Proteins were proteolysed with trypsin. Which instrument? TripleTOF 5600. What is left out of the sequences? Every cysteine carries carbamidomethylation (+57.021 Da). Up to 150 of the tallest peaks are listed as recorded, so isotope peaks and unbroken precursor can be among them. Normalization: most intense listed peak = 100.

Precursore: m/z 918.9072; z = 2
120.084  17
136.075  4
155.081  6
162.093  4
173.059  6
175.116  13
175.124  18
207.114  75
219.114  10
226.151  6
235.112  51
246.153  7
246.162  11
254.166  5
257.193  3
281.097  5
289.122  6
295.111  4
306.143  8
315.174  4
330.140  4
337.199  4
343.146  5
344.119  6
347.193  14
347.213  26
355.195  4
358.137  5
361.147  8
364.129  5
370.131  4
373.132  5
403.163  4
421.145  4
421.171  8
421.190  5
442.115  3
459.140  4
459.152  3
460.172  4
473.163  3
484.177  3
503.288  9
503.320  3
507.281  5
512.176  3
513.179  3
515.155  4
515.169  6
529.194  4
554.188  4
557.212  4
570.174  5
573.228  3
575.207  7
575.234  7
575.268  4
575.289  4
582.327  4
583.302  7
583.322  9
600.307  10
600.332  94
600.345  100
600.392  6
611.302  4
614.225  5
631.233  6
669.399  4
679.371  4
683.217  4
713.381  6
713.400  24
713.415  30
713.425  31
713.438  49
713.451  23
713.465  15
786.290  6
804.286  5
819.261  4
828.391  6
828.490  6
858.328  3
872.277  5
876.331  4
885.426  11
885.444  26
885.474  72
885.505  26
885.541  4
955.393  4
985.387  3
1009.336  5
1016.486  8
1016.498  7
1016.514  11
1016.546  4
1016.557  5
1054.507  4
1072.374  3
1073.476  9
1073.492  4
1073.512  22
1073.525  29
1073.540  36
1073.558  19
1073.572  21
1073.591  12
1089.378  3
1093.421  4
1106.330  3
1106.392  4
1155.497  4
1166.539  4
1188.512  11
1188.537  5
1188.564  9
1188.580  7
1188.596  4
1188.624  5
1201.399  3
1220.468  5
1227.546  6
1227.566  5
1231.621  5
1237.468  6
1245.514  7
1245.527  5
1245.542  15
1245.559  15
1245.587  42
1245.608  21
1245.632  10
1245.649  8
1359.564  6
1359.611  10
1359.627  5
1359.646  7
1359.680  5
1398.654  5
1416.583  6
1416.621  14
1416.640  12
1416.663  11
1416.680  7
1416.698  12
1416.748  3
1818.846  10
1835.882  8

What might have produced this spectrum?
SFADGNGDGMGDLPGVTAR (prob. 99%)

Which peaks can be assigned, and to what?
ion	m/z
y1	175.12
a2	207.11
b2	235.11
y2	246.15
b3	306.14
int. DGNG	344.12
int. PGVT	355.20
int. ADGN	358.14
b4-H2O	403.16
b4	421.17
b5-H2O	460.17
y5	503.29
b6-NH3	575.21
y6-H2O	582.33
y6-NH3	583.32
y6	600.35
b7-H2O	631.23
y7	713.43
b9-NH3	804.29
y9	885.47
y10	1016.51
y11	1073.54
b12-H2O	1106.39
y12	1188.56
b13-NH3	1220.47
y13-H2O	1227.57
b13	1237.47
y13	1245.59
y14	1359.63
y15-H2O	1398.65
y15	1416.66

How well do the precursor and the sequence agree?
Computed m/z 918.9127, giving -6.0 ppm error.

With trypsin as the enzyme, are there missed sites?
No missed sites.

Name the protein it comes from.
Alpha-glucosidase (EC) (SGL43_01335, A0ABM9GT37), residues 36 to 54 (other genes whose proteins hold it: 1).